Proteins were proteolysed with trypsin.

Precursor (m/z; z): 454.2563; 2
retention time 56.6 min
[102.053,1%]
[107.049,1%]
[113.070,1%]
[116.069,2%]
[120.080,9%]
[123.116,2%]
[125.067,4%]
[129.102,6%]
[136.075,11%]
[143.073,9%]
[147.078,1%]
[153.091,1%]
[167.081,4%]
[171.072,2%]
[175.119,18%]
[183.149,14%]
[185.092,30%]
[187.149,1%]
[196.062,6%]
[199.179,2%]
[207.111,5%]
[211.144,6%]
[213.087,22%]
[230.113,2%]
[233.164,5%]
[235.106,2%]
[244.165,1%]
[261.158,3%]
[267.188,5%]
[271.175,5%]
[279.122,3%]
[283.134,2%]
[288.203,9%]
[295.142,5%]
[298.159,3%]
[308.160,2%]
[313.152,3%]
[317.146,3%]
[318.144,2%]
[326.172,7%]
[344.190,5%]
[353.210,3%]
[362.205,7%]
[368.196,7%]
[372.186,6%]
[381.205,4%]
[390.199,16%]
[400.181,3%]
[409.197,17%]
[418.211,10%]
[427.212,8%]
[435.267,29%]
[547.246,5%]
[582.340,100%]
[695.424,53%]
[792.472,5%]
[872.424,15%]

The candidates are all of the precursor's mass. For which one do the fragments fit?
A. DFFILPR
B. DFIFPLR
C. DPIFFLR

(C)

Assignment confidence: 98%
Ions assigned:
y1 175.119
y2 288.203
y3 435.267
y4 582.340
y5 695.424
y6 792.472
b2 213.087
b3 326.172
y2-NH3 271.175
b3-H2O 308.160
a2 185.092
PI-CO internal 183.149
PI internal 211.144
IF-CO internal 233.164
IF internal 261.158
FF internal 295.142
imm. F 120.080